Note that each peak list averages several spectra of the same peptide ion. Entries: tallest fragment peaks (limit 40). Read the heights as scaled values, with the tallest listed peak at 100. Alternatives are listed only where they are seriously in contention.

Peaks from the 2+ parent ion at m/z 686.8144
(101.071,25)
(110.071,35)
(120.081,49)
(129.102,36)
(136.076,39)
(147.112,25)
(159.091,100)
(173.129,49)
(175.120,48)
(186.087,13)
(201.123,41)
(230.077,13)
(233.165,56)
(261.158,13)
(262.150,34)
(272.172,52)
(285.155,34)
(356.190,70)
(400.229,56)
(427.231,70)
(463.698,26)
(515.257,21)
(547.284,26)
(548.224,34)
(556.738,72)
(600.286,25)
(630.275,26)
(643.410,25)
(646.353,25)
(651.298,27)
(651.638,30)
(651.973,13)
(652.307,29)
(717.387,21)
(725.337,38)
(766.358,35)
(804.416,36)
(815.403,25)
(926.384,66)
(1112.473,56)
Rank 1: LFWC(cam)NHDQPR, 99%
Mods: carbamidomethylation on C4
Formula: C61H85N19O16S
Protein's organism: Escherichia coli
Residues whose order the peaks leave open: none
Peak labels:
159.091 imm. W
556.738 y8 2+
926.384 y7
400.229 y3
233.165 a2
1112.473 y8
272.172 y2
120.081 imm. F
175.120 y1
766.358 y6
110.071 imm. H
548.224 y8-NH3 2+
652.307 y5
630.275 y9 2+
463.698 y7 2+
101.071 imm. Q
515.257 y4
261.158 b2

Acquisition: Organism(s): Escherichia coli. Acquired with HCD fragmentation.